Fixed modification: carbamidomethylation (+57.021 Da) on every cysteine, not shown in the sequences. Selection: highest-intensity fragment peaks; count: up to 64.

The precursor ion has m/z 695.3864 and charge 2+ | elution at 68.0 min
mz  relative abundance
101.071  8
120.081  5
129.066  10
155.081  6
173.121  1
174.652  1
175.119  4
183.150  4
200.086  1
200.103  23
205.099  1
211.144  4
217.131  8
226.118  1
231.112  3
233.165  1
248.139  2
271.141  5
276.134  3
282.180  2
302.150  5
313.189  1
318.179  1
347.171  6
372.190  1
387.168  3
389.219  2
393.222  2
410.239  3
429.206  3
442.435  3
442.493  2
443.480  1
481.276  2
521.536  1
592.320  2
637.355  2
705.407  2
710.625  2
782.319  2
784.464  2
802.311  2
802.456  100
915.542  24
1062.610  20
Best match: GAAQFLPLAQAFR
Confidence: 0.99
Modified residues: none
Formula: C65H100N18O16
Monoisotopic mass: 1388.7565 Da
Precursor mass error: +1.3 ppm
Intensity explained: 82%
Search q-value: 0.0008
Protein match: Uncharacterized protein (HMPREF9195_02279, A0AA87TE37)
Location: 80-92
Residues the ladder does not order: G1-A2, A9-Q10, A11-F12
Fragment ions: 175.12 (y1+) | 393.22 (y3+) | 592.32 (y5+) | 705.41 (y6+) | 802.46 (y7+) | 915.54 (y8+) | 1062.61 (y9+) | 129.07 (b2+) | 200.10 (b3+) | 101.07 (a2+) | 183.15 (internal LP-CO) | 211.14 (internal LP) | 248.14 (internal QF-CO) | 271.14 (internal AAQ) | 276.13 (internal QF) | 282.18 (internal PLA) | 313.19 (internal LAQ) | 347.17 (internal AQF) | 389.22 (internal QFL) | 410.24 (internal PLAQ) | 481.28 (internal PLAQA) | 120.08 (Imm-F)

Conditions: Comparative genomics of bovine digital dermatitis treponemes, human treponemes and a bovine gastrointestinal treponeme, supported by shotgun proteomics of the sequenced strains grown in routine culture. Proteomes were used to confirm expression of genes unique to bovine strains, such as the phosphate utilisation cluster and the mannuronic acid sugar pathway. Experimental condition: material: cell pellet. For digestion, trypsin was used. Acquired on Q Exactive.